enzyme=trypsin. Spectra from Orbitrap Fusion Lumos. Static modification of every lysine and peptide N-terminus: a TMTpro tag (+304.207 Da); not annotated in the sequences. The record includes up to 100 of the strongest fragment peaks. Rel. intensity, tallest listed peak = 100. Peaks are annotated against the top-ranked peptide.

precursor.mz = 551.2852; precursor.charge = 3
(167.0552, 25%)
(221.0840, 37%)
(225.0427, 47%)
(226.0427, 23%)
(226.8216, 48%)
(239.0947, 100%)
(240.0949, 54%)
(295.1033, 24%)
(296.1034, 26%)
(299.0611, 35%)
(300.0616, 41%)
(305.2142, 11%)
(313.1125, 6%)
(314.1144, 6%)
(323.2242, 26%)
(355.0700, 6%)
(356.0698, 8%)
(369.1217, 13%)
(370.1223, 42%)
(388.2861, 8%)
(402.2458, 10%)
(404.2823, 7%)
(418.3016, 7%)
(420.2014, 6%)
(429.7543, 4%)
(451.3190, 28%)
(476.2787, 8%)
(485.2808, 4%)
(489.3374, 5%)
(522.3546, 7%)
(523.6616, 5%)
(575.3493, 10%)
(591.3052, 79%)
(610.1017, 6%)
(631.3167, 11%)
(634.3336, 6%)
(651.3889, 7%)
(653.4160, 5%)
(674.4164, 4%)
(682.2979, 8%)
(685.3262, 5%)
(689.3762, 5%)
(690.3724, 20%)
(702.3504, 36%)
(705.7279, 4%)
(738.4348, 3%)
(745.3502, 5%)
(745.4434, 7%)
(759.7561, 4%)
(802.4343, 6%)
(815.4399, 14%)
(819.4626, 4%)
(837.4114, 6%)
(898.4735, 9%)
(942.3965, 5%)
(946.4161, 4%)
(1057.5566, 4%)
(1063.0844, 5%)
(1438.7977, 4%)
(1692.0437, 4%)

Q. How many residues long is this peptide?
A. 12 residues in total.

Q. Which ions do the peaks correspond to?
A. 402.2458: y3; 631.3167: y5; 702.3504: y6; 815.4399: y7; 476.2787: b2; 591.3052: b3; 690.3724: b4; 837.4114: b5; 685.3262: y6-NH3; 898.4735: y8-CH4SO; 305.2142: cleaved tag

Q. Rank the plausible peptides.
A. GNDVM[+15.9949]IANDNLR
Est. probability: 0.99

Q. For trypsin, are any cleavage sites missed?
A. Missed cleavages: none.